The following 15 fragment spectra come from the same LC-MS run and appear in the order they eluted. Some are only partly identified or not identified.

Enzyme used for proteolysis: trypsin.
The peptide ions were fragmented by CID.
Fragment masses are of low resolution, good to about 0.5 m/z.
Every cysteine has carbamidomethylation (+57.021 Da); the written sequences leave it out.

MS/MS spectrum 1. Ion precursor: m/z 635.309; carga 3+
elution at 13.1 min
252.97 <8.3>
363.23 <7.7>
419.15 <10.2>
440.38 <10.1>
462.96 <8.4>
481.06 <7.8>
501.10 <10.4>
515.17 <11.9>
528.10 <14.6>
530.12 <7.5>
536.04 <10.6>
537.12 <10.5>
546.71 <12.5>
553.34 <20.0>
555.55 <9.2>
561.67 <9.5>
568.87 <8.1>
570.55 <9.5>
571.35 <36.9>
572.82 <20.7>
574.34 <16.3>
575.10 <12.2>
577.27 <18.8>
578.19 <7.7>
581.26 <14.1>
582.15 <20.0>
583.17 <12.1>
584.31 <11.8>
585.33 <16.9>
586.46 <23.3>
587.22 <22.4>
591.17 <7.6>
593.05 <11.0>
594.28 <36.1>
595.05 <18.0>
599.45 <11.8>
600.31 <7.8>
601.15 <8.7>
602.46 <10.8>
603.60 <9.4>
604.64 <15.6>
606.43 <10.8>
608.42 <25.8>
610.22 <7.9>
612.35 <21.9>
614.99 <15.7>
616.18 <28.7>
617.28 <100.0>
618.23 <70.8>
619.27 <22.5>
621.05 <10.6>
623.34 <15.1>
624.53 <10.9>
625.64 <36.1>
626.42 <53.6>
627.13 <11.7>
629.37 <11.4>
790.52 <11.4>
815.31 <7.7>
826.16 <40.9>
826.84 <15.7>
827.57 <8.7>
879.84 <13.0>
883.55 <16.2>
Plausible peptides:
1. HDASAANASATSSKPTTSAK at M+1 40%
Fragment ions: b2+ at 252.97; b6+ at 553.34; y17++ at 790.52; y18++ at 826.16; y19++ at 883.55

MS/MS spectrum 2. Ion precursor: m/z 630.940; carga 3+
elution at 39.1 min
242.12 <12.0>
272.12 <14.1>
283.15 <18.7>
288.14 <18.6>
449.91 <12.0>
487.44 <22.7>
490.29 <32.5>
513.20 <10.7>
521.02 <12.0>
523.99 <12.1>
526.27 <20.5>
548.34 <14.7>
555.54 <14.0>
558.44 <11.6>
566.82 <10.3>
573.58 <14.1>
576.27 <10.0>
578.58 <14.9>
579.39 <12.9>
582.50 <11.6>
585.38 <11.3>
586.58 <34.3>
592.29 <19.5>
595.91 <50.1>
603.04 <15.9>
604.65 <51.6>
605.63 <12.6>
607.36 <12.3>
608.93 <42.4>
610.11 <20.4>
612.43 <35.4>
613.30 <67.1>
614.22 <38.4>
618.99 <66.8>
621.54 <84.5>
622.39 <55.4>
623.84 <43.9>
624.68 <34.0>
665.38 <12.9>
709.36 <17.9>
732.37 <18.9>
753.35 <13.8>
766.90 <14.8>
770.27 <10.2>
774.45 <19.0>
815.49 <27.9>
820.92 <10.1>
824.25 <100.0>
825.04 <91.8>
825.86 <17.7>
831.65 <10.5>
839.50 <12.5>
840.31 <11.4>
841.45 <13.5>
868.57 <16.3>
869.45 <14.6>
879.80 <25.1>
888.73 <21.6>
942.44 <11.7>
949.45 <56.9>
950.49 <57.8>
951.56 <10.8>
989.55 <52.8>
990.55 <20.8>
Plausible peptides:
1. GPSTWDHFCHTYPER at M+1 50%
Fragment ions: b3+ at 242.12; y8++ at 555.54; b10++ at 613.30; y9++ at 623.84; y5+ at 665.38; y11++ at 774.45; y13++ at 868.57

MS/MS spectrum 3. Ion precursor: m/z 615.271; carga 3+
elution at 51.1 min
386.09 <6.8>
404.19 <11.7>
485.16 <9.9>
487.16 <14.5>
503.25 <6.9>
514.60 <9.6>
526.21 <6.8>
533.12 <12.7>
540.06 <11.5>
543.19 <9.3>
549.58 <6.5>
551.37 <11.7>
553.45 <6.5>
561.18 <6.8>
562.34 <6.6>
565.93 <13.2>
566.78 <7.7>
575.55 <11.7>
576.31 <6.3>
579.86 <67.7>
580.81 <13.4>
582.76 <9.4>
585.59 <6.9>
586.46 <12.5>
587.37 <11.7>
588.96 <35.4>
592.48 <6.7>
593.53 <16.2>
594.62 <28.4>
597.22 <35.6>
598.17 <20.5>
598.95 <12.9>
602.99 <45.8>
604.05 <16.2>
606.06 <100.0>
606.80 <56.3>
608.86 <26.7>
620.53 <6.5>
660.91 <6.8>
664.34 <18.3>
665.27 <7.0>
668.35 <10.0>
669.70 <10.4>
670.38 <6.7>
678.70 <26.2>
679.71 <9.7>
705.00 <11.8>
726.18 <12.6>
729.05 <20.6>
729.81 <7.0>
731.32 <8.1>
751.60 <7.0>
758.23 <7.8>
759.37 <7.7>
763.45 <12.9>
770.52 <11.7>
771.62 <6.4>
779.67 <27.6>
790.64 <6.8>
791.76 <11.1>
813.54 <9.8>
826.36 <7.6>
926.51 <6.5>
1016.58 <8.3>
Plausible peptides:
1. DGLMATHDEDTATYFR at M+1 95%
Matched intensity: 18%
Fragment ions: y3+ at 485.16; b10++ at 543.19; a6+ at 561.18; b6+ at 588.96; b11++ at 593.53; prec-H2O+++ at 608.86; y11++ at 678.70; b7+ at 726.18; y6+ at 758.23; y13++ at 779.67

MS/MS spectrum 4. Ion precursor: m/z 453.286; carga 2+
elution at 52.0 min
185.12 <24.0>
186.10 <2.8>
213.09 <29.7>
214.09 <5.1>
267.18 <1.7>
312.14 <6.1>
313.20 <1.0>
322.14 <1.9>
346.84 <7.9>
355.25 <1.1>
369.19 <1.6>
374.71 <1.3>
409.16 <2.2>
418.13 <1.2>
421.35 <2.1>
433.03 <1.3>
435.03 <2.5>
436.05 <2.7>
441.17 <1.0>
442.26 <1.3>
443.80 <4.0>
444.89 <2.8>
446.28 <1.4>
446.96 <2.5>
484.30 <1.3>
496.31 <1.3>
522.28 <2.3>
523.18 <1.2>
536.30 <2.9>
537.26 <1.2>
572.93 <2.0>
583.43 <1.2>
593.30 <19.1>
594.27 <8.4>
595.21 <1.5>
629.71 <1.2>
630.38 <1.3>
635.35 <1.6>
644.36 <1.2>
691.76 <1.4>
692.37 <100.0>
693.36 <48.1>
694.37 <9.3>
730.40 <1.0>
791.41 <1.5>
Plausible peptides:
1. VGLLLYAR at M+1 60%
2. VLGLLYAR at M+1 20%
These differ by one swap of neighbours.
Fragment ions for the leading candidate: y3+ at 409.16; prec-H2O++ at 443.80; y4+ at 522.28

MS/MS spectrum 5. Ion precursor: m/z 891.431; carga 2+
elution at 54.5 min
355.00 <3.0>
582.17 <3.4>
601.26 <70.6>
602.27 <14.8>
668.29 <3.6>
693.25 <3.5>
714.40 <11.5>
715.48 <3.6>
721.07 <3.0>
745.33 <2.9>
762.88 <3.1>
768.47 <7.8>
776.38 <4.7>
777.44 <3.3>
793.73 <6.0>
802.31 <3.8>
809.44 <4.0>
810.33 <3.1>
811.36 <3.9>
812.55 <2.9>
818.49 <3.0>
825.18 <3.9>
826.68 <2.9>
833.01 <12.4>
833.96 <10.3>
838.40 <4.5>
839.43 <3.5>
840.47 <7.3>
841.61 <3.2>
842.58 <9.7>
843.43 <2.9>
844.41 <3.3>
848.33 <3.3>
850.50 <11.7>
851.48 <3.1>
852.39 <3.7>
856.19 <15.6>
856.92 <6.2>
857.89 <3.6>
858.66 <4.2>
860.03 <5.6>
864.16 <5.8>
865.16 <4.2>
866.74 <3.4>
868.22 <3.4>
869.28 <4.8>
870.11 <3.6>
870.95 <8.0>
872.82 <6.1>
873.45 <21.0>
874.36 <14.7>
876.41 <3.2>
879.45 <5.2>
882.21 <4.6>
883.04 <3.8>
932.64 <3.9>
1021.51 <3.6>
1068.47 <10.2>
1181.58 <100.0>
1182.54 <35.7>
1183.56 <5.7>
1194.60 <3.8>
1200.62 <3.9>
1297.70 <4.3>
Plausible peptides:
1. LDRPADGDEVIPGAEEV 90%
Matched intensity: 50% | Peptide ends: one end was not made by the enzyme
Fragment ions: y6+ at 601.26; y6+ isotope at 602.27; b6+ at 668.29; y7+ at 714.40; y7+ isotope at 715.48; b16++ at 833.01; b8+ at 840.47; b8+ isotope at 841.61; b10+ at 1068.47; b11+ at 1181.58; b11+ isotope at 1182.54

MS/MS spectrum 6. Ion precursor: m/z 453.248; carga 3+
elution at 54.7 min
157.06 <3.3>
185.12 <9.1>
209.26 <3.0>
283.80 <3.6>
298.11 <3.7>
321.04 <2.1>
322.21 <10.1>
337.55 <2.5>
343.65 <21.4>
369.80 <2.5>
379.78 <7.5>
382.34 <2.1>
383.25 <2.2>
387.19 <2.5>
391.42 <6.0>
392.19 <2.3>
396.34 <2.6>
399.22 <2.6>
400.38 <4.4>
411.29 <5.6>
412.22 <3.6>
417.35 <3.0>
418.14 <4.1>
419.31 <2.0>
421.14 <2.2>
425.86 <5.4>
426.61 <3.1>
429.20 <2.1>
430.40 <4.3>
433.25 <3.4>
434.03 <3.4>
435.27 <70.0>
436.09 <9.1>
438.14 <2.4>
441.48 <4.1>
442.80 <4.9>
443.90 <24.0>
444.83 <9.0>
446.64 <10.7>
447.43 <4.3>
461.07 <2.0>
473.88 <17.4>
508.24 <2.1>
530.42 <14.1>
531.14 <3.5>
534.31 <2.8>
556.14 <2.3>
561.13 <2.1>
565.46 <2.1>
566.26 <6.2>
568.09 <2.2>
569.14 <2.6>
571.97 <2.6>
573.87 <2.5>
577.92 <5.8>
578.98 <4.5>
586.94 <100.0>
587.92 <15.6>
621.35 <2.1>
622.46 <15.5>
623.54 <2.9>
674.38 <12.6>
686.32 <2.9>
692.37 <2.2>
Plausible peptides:
1. LALLGHSVFEDR at M+1 99%
Matched intensity: 37%
Fragment ions: b2+ at 185.12; b3+ at 298.11; b4+ at 411.29; y8++ at 473.88; y9++ at 530.42; y4+ at 566.26; y10++ at 586.94; y11++ at 622.46; b7-H2O+ at 674.38; b7+ at 692.37

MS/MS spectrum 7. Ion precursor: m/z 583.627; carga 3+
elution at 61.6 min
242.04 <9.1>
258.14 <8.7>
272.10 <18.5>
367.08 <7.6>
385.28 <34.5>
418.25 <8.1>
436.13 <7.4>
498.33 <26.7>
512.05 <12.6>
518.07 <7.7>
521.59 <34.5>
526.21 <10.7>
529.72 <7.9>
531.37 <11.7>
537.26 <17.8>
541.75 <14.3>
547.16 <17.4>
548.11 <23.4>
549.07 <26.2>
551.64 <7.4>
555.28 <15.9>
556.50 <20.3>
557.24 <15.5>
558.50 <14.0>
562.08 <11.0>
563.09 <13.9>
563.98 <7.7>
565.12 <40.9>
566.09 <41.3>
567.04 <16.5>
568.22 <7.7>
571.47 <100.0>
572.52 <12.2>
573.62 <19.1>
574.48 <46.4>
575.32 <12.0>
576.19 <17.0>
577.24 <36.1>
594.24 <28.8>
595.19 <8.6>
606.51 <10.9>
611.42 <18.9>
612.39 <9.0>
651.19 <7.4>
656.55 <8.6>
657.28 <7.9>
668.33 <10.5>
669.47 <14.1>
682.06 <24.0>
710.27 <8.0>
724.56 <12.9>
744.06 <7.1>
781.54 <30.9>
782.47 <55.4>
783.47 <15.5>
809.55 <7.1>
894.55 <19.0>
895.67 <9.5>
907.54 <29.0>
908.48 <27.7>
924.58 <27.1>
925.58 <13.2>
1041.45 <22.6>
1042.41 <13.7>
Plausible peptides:
1. IGSDGGVALAEALGTCTR at M+1 90%
Matched intensity: 18%
Fragment ions: b3+ at 258.14; y3-H2O+ at 418.25; y3+ at 436.13; b12++ at 521.59; y4+ at 537.26; y5-H2O+ at 576.19; y5+ at 594.24; y5+ isotope at 595.19; b14++ at 606.51; b8+ at 657.28; y8+ at 907.54; b12+ at 1041.45; b12+ isotope at 1042.41

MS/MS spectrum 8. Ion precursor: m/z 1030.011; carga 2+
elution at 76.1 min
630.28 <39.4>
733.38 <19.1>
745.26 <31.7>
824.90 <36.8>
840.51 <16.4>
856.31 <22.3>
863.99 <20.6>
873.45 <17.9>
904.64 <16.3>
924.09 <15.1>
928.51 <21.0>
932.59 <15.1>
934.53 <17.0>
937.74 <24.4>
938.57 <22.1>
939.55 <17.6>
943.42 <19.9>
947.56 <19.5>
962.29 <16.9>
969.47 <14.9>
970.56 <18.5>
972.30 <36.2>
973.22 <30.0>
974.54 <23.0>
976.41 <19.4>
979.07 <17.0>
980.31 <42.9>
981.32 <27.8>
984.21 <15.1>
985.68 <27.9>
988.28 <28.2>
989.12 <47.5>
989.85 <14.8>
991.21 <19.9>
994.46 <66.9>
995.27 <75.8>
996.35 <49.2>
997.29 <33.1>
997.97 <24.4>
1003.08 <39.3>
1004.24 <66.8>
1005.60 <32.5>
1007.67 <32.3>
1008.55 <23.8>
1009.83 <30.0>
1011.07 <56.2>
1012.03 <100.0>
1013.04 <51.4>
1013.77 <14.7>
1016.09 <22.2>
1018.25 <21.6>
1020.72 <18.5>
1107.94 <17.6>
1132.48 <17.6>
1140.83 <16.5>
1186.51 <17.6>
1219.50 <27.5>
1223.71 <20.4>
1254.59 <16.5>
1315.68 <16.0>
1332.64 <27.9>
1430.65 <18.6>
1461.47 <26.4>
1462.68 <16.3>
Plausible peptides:
1. WGGALLELSQMQN[+0.9840]GPESLK 90%
Matched intensity: 17%
Fragment ions: y6+ at 630.28; y7+ at 745.26; b8+ at 840.51; y8-NH3+ at 856.31; y8+ at 873.45; y9+ at 1004.24; y10+ at 1132.48; b11+ at 1186.51; y11+ at 1219.50; y12+ at 1332.64; y13+ at 1461.47

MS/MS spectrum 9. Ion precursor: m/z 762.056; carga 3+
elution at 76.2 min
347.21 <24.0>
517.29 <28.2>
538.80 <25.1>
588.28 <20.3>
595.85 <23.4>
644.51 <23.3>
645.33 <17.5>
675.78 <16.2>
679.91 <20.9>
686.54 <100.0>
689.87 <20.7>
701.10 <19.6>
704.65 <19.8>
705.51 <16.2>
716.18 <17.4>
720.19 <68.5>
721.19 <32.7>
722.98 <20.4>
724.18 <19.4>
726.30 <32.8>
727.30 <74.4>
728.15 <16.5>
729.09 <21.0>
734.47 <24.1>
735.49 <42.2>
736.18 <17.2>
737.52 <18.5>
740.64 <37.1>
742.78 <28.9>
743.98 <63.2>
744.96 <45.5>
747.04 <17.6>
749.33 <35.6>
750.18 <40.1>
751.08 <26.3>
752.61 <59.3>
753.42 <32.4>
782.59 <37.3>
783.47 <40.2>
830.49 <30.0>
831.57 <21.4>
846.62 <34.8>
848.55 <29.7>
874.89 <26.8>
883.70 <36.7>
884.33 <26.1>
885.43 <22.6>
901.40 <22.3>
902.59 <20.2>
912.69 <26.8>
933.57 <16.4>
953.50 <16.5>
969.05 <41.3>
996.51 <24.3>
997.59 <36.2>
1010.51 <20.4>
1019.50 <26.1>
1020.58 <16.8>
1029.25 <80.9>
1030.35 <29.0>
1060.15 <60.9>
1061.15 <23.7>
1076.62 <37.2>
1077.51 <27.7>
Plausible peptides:
1. YDEALQYISGLEANQAGLTVK at M+1 99%
Matched intensity: 30%
Fragment ions: y3+ at 347.21; y5+ at 517.29; y6+ at 588.28; y13++ at 644.51; y14++ at 701.10; b6+ at 720.19; b6+ isotope at 721.19; b13++ at 727.30; y15++ at 782.59; y8+ at 830.49; y16++ at 846.62; b15++ at 848.55; b16++ at 883.70; y9+ at 901.40; b17++ at 912.69; b18++ at 969.05; b8+ at 996.51; b19++ at 1019.50

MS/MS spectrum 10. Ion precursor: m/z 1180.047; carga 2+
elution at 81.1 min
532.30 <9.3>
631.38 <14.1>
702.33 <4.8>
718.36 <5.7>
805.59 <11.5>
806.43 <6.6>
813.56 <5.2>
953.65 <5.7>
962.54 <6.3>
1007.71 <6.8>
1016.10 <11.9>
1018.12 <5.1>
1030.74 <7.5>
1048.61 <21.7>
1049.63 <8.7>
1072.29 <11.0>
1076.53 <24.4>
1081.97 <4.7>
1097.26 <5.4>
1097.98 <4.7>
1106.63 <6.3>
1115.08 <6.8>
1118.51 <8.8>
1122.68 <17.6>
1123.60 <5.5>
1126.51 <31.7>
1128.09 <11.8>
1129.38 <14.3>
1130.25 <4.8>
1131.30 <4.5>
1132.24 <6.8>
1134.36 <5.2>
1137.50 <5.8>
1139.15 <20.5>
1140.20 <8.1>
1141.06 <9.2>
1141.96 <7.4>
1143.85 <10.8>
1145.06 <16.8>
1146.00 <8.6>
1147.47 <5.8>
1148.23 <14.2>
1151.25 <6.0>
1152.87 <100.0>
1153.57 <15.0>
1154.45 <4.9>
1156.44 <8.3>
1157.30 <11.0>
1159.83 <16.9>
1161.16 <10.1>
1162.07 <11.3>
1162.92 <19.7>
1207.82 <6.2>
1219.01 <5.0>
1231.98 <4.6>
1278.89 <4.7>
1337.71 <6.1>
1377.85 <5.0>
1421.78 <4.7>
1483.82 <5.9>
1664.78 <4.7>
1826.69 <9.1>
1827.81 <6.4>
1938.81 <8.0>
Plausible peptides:
1. GSADDFTTGGNMGVSGVSWPIFR at M+1 90%
Matched intensity: 21%
Fragment ions: y4+ at 532.30; y5+ at 718.36; y6+ at 805.59; y6+ isotope at 806.43; y9+ at 1048.61; y9+ isotope at 1049.63; y20++ at 1072.29; a12+ at 1126.51; b12-NH3+ at 1137.50; y10+ at 1147.47; y22++ at 1151.25; y16+ at 1664.78; b19+ at 1826.69; b19+ isotope at 1827.81

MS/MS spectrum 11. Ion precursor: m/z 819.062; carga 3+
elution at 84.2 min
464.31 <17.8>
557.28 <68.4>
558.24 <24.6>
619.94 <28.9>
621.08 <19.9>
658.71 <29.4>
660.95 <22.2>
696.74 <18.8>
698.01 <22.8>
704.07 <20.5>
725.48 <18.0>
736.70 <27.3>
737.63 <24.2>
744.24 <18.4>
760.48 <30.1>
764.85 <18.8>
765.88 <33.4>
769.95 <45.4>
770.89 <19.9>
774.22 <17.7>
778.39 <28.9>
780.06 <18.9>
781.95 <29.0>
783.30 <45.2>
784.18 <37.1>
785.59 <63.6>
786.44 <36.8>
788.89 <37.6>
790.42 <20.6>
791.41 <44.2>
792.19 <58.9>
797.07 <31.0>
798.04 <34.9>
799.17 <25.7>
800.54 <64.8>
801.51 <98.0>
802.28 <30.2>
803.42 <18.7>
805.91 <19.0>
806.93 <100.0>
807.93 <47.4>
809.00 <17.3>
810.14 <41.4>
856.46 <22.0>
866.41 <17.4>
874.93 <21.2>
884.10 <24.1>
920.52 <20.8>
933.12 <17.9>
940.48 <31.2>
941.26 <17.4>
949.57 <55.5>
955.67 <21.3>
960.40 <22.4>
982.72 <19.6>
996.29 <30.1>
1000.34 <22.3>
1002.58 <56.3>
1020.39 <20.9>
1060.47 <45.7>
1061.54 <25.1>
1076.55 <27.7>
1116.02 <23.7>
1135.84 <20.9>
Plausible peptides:
1. VDKETMDMLAFLGM[+15.9949]ADLPGVER at M+1 85%
Matched intensity: 19%
Fragment ions: y5+ at 557.28; y5+ isotope at 558.24; y12++ at 660.95; b12++ at 698.01; y7+ at 785.59; y7+ isotope at 786.44; y8+ at 856.46; b17++ at 949.57; y10+ at 1060.47; y10+ isotope at 1061.54

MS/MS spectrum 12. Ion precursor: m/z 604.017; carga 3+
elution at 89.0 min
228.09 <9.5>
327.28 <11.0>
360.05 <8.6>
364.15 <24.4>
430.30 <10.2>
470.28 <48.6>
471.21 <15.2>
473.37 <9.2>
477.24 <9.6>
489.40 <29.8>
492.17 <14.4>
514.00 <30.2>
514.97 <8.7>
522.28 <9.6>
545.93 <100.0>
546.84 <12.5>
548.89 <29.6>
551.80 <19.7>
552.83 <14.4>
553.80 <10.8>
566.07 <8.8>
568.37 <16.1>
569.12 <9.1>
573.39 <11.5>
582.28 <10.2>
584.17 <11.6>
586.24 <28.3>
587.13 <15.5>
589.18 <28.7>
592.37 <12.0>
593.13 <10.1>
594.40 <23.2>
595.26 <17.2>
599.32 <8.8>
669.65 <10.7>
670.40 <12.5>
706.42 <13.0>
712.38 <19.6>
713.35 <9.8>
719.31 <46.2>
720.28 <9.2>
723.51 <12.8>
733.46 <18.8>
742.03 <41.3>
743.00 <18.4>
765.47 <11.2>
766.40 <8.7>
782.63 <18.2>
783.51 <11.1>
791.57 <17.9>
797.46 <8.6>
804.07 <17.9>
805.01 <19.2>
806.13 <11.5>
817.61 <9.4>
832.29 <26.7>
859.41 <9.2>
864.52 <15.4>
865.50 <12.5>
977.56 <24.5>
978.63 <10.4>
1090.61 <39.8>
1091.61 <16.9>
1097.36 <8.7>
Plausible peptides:
1. LNVPIDLVLLLNQCGK at M+1 95%
Matched intensity: 43%
Fragment ions: b2+ at 228.09; y3+ at 364.15; y8++ at 473.37; b9++ at 489.40; y4+ at 492.17; b10++ at 545.93; y5-NH3+ at 589.18; y6+ at 719.31; y6+ isotope at 720.28; b13++ at 723.51; y13++ at 742.03; b7+ at 765.47; y14++ at 791.57; y7+ or b15++ at 832.29; b8+ at 864.52; b9+ at 977.56; b9+ isotope at 978.63; b10+ at 1090.61; b10+ isotope at 1091.61

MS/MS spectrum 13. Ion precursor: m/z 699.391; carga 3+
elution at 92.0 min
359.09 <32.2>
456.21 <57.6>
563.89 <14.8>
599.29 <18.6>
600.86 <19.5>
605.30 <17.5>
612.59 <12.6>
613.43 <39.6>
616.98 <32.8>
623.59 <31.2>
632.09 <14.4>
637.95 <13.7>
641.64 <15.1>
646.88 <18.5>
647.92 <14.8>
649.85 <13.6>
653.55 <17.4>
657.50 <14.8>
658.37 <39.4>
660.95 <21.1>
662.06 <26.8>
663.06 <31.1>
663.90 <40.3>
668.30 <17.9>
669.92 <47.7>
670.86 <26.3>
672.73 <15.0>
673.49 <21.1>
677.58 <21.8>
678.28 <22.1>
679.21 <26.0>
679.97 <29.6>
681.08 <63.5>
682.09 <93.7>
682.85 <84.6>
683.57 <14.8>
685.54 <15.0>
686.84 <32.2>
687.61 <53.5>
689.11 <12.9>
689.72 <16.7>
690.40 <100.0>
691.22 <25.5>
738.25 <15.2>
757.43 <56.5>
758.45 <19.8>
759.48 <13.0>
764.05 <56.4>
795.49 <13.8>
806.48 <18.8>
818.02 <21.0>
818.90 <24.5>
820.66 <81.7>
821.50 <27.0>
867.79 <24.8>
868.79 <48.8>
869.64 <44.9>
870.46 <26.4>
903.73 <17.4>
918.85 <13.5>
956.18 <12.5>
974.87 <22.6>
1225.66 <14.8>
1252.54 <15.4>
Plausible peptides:
1. ALISVDNAGADVVLGMLPLAR at M+1 90%
Matched intensity: 29%
Fragment ions: y3+ at 359.09; y4+ at 456.21; b12++ at 563.89; b6+ at 599.29; b13++ at 613.43; b14-H2O++ at 660.95; b14++ at 669.92; y7+ at 757.43; y7+ isotope at 758.45; b16++ at 764.05; y16++ at 806.48; b17++ at 820.66; b18++ at 868.79; y19++ at 956.18; b13+ at 1225.66

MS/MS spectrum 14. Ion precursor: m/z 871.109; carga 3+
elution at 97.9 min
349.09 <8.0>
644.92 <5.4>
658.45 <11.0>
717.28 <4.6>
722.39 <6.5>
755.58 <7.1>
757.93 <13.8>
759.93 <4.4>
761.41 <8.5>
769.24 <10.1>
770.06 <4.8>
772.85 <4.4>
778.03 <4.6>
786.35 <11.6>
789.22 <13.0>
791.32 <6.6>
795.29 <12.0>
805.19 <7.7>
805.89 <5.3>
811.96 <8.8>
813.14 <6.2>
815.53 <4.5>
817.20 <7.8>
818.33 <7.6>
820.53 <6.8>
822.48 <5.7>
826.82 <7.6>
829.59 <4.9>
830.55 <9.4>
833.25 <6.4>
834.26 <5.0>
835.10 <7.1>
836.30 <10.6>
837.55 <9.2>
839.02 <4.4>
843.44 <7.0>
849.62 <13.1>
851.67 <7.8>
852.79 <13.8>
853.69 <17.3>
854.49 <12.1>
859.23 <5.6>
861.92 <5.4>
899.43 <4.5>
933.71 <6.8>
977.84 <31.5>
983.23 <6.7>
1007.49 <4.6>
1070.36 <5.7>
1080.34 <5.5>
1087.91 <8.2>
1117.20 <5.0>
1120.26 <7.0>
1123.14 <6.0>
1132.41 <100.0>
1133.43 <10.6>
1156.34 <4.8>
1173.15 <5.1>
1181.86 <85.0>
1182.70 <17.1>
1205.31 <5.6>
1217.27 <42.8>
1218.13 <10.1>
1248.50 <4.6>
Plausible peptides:
1. NFEGIDKELFSPFTSLQPLVVAC 85%
Matched intensity: 41% | Peptide ends: one end was not made by the enzyme
Fragment ions: y3+ at 349.09; y6+ at 658.45; y7+ at 786.35; y8+ at 899.43; b17++ at 977.84; b20++ at 1132.41; b21++ at 1181.86; b22++ at 1217.27

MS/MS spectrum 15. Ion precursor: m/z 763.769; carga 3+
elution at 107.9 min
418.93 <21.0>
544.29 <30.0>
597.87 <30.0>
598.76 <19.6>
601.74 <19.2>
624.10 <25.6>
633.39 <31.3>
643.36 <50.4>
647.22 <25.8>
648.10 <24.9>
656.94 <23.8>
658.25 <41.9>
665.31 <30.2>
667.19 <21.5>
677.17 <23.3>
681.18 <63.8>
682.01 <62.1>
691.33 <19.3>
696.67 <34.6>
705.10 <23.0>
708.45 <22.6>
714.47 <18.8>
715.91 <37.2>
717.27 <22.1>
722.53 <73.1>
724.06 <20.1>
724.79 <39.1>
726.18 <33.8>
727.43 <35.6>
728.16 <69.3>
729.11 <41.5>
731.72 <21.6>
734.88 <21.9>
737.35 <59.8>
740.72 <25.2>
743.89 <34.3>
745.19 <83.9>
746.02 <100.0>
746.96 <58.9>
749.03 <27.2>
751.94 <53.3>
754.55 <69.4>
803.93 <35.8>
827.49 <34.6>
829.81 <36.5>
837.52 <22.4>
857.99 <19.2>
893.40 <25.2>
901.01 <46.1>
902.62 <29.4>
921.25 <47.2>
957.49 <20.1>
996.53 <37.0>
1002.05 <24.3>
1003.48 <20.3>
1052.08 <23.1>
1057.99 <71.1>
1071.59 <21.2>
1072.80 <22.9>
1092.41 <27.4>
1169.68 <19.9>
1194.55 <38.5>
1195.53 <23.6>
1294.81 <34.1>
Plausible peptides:
1. VDAWWPLLAAAVPAIVAGQAIR at M+1 75%
Fragment ions: y5+ at 544.29; b11++ at 597.87; b12++ at 647.22; b5+ at 658.25; y7+ at 714.47; b14-H2O++ at 722.53; b14++ at 731.72; y8+ at 827.49; b16++ at 837.52; y19++ at 1002.05; b21++ at 1057.99; b11+ at 1194.55; b11+ isotope at 1195.53